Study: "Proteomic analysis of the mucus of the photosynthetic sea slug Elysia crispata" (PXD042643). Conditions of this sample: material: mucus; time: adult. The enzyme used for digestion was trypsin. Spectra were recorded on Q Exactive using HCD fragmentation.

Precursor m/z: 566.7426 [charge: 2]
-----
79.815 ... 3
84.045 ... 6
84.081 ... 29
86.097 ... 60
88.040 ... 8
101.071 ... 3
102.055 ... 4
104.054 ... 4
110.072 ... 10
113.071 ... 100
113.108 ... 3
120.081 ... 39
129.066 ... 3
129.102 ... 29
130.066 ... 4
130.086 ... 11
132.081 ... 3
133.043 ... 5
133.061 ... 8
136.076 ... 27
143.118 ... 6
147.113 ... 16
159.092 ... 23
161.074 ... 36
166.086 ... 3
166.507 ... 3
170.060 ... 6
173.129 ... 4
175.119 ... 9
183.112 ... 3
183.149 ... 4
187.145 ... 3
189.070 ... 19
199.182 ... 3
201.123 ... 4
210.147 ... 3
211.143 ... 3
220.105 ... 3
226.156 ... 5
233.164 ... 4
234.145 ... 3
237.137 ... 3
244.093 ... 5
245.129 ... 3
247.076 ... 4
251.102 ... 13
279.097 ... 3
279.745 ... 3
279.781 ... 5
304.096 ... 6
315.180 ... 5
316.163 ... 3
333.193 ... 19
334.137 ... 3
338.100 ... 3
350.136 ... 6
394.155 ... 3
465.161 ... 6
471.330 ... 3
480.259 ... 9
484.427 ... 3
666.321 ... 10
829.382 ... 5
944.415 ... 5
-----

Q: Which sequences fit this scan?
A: GMDYADFWK - 0.99

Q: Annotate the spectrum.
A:
m/z 120.08: imm. F
m/z 161.07: a2+
m/z 129.10: y1-H2O+
m/z 84.08: imm. K-NH3
m/z 136.08: imm. Y
m/z 159.09: imm. W
m/z 333.19: y2+
m/z 189.07: b2+
m/z 147.11: y1+
m/z 130.09: y1-NH3+
m/z 666.32: y5+
m/z 480.26: y3+
m/z 88.04: imm. D
m/z 350.14: int(DYA)
m/z 465.16: int(DYAD)
m/z 304.10: b3+
m/z 315.18: y2-H2O+
m/z 944.42: y7+
m/z 829.38: y6+
m/z 104.05: imm. M
m/z 334.14: int(ADF)
m/z 316.16: y2-NH3+